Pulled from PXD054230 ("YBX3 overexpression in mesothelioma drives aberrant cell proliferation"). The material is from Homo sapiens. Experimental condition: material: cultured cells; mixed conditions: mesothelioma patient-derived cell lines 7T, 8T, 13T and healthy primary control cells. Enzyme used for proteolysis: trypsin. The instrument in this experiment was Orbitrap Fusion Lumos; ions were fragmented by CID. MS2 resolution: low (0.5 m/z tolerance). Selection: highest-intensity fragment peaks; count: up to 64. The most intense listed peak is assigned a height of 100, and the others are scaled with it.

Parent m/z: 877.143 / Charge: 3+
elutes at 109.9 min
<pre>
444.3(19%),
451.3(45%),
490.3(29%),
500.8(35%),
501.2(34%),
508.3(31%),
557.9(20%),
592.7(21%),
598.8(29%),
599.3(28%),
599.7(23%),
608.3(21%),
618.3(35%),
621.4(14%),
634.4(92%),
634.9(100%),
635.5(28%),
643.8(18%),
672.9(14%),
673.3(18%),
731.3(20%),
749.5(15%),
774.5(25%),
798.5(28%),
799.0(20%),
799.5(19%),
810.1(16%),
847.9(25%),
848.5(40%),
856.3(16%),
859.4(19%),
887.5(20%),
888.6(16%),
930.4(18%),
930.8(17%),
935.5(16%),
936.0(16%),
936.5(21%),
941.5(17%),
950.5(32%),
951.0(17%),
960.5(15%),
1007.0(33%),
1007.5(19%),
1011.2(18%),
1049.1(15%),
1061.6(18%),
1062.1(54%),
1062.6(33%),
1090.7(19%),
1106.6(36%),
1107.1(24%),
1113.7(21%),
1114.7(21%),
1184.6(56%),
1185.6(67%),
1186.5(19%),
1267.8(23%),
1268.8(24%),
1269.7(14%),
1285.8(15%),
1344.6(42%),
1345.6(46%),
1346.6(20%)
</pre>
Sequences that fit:
1. (tmtpro)-QLVEIILTAC(cam)PQDLIQAEDR (0.90)
Chemical formula: C108[13C]7H194N28[15N]2O37S; Calculated monoisotopic mass: 2628.4117 Da; Share of listed intensity explained: 27%; Protein match: Nuclear pore complex protein Nup205 (NUP205, Q92621); Location: 1288-1307; Precursor neutral mass: 2628.407 Da; Stretches of unproven order: Q1-E4, T8-A9, P11-L14, E18-R20
Peak annotations: 490.3 y4 | 618.3 y5 | 731.3 y6 | 1184.6 y10 | 592.7 y10++ | 1344.6 y11 | 672.9 y11++ | 774.5 b4 | 887.5 b5 | 1113.7 b7 | 1285.8 b9 | 950.5 b14++ | 1007.0 b15++ | 1106.6 b17++ | 1267.8 b9-H2O | 1268.8 b9-NH3 | 1061.6 b16-H2O++ | 1269.7 b9-NH3 isotope